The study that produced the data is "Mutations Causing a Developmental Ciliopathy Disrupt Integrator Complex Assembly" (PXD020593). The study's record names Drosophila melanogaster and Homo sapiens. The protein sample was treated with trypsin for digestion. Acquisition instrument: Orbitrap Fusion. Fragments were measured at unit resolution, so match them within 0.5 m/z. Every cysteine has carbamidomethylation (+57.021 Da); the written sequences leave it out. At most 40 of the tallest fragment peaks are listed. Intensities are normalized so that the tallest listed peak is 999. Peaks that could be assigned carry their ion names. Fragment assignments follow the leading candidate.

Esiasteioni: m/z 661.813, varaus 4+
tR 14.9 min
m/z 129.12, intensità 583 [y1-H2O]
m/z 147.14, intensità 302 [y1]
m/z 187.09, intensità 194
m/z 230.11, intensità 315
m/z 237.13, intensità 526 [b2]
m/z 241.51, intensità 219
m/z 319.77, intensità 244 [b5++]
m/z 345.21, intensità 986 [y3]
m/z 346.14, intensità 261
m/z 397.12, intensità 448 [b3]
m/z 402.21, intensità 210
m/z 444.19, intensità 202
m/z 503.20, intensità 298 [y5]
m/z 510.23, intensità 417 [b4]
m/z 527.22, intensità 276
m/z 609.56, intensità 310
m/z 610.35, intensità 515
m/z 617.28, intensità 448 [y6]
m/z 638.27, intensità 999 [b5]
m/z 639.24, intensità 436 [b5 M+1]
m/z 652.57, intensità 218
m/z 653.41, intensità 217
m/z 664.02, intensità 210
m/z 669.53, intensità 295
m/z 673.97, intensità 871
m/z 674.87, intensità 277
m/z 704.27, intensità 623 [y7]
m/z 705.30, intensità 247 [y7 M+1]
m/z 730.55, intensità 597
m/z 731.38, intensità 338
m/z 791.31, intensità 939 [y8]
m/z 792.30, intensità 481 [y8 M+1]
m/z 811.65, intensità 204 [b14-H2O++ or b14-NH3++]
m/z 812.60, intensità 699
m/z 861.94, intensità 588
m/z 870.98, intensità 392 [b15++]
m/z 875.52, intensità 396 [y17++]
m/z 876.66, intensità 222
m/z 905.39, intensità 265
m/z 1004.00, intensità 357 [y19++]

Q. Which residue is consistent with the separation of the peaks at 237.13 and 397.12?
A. It works out to 159.99, which fits cysteine (C) with carbamidomethylation (residue mass 160.03).

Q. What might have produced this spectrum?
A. VHCIQPCADSVKDETISSNSAPTK
P(correct): 0.99

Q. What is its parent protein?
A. Integrator complex subunit 9 (IntS9, Q95TS5, Drosophila melanogaster), residues 548 to 571.

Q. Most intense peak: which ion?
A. m/z 638.27: b5, the first 5 residues (VHCIQ), charge 1+.

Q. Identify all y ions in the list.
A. y1, y3, y5, y6, y7, y8, y17 and y19.

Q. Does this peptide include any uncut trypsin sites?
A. The sequence shows 1: after K12.